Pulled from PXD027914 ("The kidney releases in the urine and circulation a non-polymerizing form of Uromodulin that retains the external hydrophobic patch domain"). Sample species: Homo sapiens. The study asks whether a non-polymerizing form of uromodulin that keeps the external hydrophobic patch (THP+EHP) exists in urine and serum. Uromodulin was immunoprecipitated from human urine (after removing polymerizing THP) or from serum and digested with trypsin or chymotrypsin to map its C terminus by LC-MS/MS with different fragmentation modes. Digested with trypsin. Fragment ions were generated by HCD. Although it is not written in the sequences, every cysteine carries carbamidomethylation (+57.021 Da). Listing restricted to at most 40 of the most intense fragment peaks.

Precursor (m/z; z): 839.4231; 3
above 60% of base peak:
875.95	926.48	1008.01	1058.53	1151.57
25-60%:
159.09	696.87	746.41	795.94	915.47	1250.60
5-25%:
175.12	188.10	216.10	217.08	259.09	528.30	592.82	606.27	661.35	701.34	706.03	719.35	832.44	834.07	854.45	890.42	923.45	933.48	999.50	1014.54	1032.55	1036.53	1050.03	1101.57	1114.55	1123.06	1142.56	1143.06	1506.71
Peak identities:
- 175.12: y1 +R
- 528.30: y9 2+
- 592.82: y10 2+ +E
- 661.35: y11 2+ +H
- 696.87: y12 2+ +A
- 746.41: y13 2+ +V
- 795.94: y14 2+ +V
- 875.95: y15 2+ +C
- 926.48: y16 2+ +T
- 1008.01: y17 2+ +Y
- 1058.53: y18 2+ +T
- 216.10: b2 +NT
- 854.45: y7-NH3
- 999.50: y17-NH3 2+
- 1050.03: y18-NH3 2+
- 1142.56: y20-NH3 2+
- 188.10: a2
- 1143.06: y20-NH3 2+ isotope
ID: NTGQTYTCVVAHEALPNRVTER
Reliability: highly likely, 90%
Modifications: only the fixed ones
Calculated monoisotopic mass: 2515.2238 Da
Error: +9.4 ppm
Matched intensity: 61%
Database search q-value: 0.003
From protein: Immunoglobulin mu heavy chain (P0DOX6)
Position in protein: 529-550
Protein's organism: Homo sapiens
Precursor neutral mass: 2515.247 Da
Order taken from the database: N1-T2, G3-Q4, A14-E21